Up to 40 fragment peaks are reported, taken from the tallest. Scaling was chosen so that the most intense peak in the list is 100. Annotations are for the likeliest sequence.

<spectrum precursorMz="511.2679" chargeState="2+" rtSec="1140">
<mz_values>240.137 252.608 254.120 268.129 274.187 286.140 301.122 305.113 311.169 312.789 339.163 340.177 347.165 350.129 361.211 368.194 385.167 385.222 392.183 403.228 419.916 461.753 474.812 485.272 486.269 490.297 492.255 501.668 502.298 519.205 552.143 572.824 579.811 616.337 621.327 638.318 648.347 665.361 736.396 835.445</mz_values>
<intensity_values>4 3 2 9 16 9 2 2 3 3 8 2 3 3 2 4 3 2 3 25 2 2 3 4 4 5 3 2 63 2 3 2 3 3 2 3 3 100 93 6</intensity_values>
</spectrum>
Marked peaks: y2 at 274.187, y3 at 403.228, y4 at 502.298, y5 at 665.361, y6 at 736.396, b3 at 286.140, y3-H2O at 385.222, y4-NH3 at 485.272, b3-H2O at 268.129, b4-H2O at 339.163, internal YVE at 392.183
Peptide candidates:
- EGVAYVEVR [0.99]
Mods: none | Molecular formula: C45H72N12O15 | Error: -2.7 ppm | Explained intensity: 80% | Observed mass: 1020.521 Da

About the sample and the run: Species: Ovis aries. Proteomic profiling of biodegradable small-diameter tissue-engineered vascular grafts explanted from the sheep carotid artery after long-term implantation, to find molecular signatures of graft remodelling or failure. Grafts are compared with intact contralateral carotid arteries from the same animals. The protein sample was treated with trypsin for digestion. Measured on timsTOF Pro.